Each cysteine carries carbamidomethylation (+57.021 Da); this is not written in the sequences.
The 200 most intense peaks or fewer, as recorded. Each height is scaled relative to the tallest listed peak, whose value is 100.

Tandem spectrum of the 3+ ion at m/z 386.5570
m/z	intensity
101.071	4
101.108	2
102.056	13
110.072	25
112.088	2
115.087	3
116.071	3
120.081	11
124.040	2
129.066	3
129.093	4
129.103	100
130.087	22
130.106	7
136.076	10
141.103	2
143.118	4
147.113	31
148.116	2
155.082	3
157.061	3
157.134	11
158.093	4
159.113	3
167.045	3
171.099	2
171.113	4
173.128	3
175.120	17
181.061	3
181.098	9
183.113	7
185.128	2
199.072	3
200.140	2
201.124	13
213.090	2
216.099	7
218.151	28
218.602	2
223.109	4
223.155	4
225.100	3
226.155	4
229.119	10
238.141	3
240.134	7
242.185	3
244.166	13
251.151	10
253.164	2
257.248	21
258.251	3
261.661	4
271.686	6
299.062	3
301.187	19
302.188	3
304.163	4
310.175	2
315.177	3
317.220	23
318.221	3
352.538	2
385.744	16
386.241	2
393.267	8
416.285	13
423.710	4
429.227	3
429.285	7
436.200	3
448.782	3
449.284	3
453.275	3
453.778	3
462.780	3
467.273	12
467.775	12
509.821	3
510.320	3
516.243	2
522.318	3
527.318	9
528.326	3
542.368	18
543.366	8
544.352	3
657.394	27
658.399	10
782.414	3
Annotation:
101.071  immonium Q
101.108  immonium K
102.056  immonium E
129.103  y1-H2O
130.087  y1-NH3
130.106  y1-H2O+i
147.113  y1
148.116  y1+i
159.113  y3²⁺
200.140  y2-H2O
201.124  y2-NH3
216.099  a2
218.151  y2
317.220  y3
318.221  y3+i
393.267  y7²⁺
416.285  y4
448.782  y8-H2O²⁺
449.284  y8-H2O²⁺+i
522.318  y9²⁺
527.318  y5-NH3
528.326  y5-NH3+i
544.352  y5
Matches:
1) NEEKLQVVAK: 0.99
Mods: none
Elemental formula: C50H88N14O17
Precursor mass error: +3.4 ppm
Matched intensity: 42%
Bond coverage: 7 of 9
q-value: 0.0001
Order not shown by the fragments: K4-L5

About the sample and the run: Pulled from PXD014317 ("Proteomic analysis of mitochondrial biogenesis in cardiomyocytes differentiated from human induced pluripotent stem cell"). Organisms in this study: Homo sapiens and Mus musculus. The sample: material: iPSC-derived cardiomyocytes; time: day 39 of differentiation; extract: mitochondria-enriched protein extract. Enzyme: trypsin. Measurements were performed with Q Exactive as the instrument.